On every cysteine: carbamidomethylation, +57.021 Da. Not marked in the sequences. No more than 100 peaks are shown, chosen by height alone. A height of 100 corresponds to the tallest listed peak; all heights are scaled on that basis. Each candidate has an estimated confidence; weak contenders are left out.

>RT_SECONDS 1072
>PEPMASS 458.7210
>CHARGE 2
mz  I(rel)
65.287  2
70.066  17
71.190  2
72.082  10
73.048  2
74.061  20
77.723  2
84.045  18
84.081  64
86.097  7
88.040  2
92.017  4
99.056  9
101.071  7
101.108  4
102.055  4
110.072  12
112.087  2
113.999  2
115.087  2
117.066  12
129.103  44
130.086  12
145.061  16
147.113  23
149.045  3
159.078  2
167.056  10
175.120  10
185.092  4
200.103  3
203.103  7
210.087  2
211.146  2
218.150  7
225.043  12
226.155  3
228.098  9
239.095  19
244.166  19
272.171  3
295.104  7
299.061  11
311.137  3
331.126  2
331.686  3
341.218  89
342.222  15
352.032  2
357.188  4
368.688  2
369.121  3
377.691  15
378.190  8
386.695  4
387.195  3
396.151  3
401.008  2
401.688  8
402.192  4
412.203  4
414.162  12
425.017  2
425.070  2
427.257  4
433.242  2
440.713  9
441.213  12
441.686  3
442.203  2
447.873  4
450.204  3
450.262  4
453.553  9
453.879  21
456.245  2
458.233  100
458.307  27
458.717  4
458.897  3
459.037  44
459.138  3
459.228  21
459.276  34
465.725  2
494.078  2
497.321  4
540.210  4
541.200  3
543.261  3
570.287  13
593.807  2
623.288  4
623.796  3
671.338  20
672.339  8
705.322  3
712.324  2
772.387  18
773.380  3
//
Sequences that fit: {"GSTTNDPPK": "confident"}
Mods: none; Formula: C37H61N11O16; Precursor error: -2.5 ppm; Matched intensity: 43%; Species: Homo sapiens; Measured neutral mass: 915.427 Da
Peaks accounted for: 70.066 imm(P), 74.061 imm(T), 84.081 imm(K-NH3), 88.040 imm(D), 101.108 imm(K), 117.066 a2, 129.103 y1-H2O, 130.086 y1-NH3, 145.061 b2, 147.113 y1, 226.155 y2-H2O, 228.098 b3-H2O, 244.166 y2, 331.126 int. TND, 341.218 y3, 342.222 y3 M+1, 377.691 y7-H2O(2+), 378.190 y7-H2O(2+) M+1, 386.695 y7(2+), 387.195 y7(2+) M+1, 456.245 y4, 570.287 y5, 671.338 y6, 672.339 y6 M+1, 772.387 y7

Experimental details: The biological material was derived from Homo sapiens. The sample: material: glioblastoma cell line cells. The experiment used HCD for fragmentation.